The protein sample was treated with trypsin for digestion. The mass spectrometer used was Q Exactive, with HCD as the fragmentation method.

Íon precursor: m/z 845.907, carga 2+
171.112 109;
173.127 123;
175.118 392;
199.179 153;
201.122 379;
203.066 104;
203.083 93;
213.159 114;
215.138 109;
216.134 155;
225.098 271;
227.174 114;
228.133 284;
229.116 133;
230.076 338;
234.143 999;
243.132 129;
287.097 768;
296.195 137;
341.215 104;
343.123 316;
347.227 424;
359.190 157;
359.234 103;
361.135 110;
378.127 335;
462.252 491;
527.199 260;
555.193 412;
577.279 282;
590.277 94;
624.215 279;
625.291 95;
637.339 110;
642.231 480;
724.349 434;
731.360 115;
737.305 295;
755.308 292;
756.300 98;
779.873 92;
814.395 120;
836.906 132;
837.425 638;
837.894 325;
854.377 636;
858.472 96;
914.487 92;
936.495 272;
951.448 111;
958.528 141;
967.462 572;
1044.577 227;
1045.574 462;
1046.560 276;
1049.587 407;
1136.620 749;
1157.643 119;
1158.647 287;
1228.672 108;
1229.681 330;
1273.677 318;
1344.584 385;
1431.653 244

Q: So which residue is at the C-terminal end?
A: K = lysine.

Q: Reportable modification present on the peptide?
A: None.

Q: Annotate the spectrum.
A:
216.134,y2-H2O
230.076,b2
234.143,y2
287.097,b3
347.227,y3
462.252,y4
527.199,a5
555.193,b5
577.279,y5
637.339,y11++
779.873,y14-NH3++
836.906,parent-H2O++
1136.620,y10
1273.677,y11
1344.584,b12

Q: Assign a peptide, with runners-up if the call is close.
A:
1. DNGMHALVIYDDLSK [99%]

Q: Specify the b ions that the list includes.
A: b2, b3, b5 and b12.